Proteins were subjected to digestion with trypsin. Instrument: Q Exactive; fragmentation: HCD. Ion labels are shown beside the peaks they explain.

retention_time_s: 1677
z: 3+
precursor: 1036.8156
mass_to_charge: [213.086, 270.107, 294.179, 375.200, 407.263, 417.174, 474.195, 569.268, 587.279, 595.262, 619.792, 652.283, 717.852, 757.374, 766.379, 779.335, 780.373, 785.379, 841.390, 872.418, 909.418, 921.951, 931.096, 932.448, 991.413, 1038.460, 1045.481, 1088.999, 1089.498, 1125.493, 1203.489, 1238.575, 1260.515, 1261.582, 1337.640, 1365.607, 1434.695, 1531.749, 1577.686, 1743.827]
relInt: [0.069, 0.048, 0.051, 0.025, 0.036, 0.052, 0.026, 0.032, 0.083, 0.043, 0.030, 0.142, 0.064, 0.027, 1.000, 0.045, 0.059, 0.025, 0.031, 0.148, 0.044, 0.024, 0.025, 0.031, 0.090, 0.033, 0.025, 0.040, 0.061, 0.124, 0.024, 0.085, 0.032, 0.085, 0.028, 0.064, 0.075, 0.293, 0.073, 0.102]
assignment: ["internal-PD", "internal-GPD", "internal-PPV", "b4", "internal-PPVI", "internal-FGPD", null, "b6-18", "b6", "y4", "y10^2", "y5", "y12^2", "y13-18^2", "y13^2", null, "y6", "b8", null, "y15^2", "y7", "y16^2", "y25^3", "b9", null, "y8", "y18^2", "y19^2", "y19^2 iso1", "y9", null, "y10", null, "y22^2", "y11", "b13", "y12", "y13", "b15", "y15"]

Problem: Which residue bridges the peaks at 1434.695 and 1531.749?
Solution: A residue mass of 97.053, that of proline (P), matches the observed gap of 97.054.

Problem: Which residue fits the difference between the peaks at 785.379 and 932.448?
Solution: A difference of 147.069 is observed; it matches phenylalanine (F), residue mass 147.068.

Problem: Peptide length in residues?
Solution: It has 28 residues.

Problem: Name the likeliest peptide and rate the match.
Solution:
1. IGFGPDPTFSSC[Carbamidomethyl]VPDPPVISEEKGPC[Carbamidomethyl]YR	very high